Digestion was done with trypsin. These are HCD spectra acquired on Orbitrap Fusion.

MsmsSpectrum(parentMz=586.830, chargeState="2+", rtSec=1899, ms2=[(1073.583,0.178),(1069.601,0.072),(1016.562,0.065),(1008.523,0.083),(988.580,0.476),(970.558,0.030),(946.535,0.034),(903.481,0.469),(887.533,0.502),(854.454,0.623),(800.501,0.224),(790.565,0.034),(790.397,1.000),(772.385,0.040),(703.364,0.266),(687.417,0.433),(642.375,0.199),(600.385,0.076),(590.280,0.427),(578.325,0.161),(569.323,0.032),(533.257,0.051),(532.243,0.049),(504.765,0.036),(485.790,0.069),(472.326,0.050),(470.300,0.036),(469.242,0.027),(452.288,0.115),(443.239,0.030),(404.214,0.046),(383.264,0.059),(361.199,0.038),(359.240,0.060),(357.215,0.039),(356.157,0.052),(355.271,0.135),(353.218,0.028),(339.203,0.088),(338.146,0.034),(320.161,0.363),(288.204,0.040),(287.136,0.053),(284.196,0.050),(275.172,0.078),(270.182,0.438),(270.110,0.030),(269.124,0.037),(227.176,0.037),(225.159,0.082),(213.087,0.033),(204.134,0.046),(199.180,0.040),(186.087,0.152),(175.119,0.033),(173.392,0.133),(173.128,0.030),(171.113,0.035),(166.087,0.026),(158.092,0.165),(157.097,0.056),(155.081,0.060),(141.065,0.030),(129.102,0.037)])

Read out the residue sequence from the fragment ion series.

With a charge of 2+, the precursor at m/z 586.830 amounts to 1171.645 Da as a neutral molecule.

Series: y; read from: C-terminus; start: water plus a proton (19.018):
y2 204.134: +185.116 = a gap that fits G + K (order open)
y3 275.172: +71.038 = A
y4 404.214: +129.042 = E
y5 533.257: +129.043 = E
y6 590.280: +57.023 = G
y7 703.364: +113.084 = L/I
y8 790.397: +87.033 = S
y9 903.481: +113.084 = L/I
y10 1016.562: +113.081 = L/I
y11 1073.583: +57.021 = G
Going from the last y ion to the whole peptide (MH+): 99.07 = V

b ladder (N-terminus first), start = proton (1.007):
b? 157.097: +156.090 = a gap that fits R, or G + V (order open)
b? 270.182: +113.085 = L/I
b? 383.264: +113.082 = L/I
b? 470.300: +87.036 = S

Partial sequence: VGLLSLGEEA{185.116}. L stands for leucine or isoleucine, which have the same mass.

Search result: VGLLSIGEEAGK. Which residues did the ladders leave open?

The gap of 185.116 is GK, calculated 185.116.
Whole peptide: calculated 1171.645 Da, measured 1171.645.

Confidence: firm, 99%
Peaks accounted for: 204.134 (y2) | 275.172 (y3) | 404.214 (y4) | 533.257 (y5) | 590.280 (y6) | 703.364 (y7) | 790.397 (y8) | 903.481 (y9) | 1016.562 (y10) | 1073.583 (y11) | 157.097 (b2) | 270.182 (b3) | 383.264 (b4) | 470.300 (b5) | 772.385 (y8-H2O) | 443.239 (y9-H2O²⁺) | 452.288 (b5-H2O) | 129.102 (a2) | 355.271 (a4) | 171.113 (int GL) | 199.180 (int LL-CO) | 227.176 (int LL) | 284.196 (int GLL)
Likely interfering peptide: NATSLSQLALR, charge 2, m/z 587.33; its peaks: 175.119 (y1) | 186.087 (b2) | 287.136 (b3) | 288.204 (y2) | 359.240 (y3) | 472.326 (y4) | 600.385 (y5) | 687.417 (y6) | 800.501 (y7) | 887.533 (y8) | 988.580 (y9)